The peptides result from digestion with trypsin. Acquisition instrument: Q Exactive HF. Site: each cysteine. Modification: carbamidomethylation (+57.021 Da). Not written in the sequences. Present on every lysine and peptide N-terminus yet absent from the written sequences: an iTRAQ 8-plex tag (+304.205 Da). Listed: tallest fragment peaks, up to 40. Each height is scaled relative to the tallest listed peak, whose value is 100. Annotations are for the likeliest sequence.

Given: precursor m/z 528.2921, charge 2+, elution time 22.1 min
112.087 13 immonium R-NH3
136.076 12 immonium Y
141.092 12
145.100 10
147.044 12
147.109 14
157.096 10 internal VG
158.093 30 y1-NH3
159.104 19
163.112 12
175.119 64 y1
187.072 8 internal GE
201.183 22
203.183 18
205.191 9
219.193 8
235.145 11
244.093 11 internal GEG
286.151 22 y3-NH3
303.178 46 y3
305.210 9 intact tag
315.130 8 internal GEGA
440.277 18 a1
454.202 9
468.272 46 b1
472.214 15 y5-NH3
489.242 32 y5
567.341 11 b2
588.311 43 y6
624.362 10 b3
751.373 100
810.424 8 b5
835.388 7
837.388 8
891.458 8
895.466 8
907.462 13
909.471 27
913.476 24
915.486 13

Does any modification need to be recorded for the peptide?
The answer is no.

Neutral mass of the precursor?
1054.570 Da, obtained as 2 × (m/z − 1.00728).

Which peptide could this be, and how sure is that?
YVGEGAR [0.99]

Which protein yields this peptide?
26S proteasome regulatory subunit 7 (PSMC2, A0A8C2XU47), residues 249 to 255.

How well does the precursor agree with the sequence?
m/z (calc) = 528.2930; error = -1.7 ppm.

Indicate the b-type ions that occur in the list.
b1, b2, b3 and b5.